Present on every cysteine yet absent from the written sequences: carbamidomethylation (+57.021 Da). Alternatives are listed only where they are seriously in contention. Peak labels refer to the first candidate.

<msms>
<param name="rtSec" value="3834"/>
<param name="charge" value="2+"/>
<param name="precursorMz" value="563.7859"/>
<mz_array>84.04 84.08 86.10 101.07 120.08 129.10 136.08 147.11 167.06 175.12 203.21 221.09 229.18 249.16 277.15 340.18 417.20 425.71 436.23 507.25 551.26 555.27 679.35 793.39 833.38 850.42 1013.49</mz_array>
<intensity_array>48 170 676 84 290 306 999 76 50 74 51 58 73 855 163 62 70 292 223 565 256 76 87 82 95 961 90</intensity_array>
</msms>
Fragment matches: 175.12 [y1 +R], 436.23 [y3 +NF], 551.26 [y4 +D], 679.35 [y5 +K], 340.18 [y5 2+], 793.39 [y6 +N], 850.42 [y7 +G], 425.71 [y7 2+], 507.25 [y8 2+ +Y], 277.15 [b2 +LY], 833.38 [y7-NH3], 417.20 [y7-NH3 2+], 249.16 [a2], 555.27 [parent-NH3 2+], 221.09 [internal YG], 84.08 [imm. K-NH3], 86.10 [imm. L/I], 120.08 [imm. F], 136.08 [imm. Y]
Best hit: LYGNKDNFR (prob. 99%)
Modified residues: none; Formula: C50H75N15O15; Calculated mass: 1125.5567 Da; Precursor mass error: +0.5 ppm; Intensity explained: 89%; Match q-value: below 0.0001; From protein: Probable elongation factor 1-gamma (eef-1G, P54412); Location: 5-13; Species: Caenorhabditis elegans; Observed mass: 1125.557 Da

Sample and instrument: The sample comes from Caenorhabditis elegans. Sample conditions: material: whole animals, neuronal proteins labelled by TurboID; genotype: pan-neuronal pkc-1(A160E) gain of function; pan-neuronal TurboID; time: young adult; extract: streptavidin-enriched proteins, total peptides. The digestion used trypsin. Precursors were fragmented using HCD; instrument: Q Exactive HF.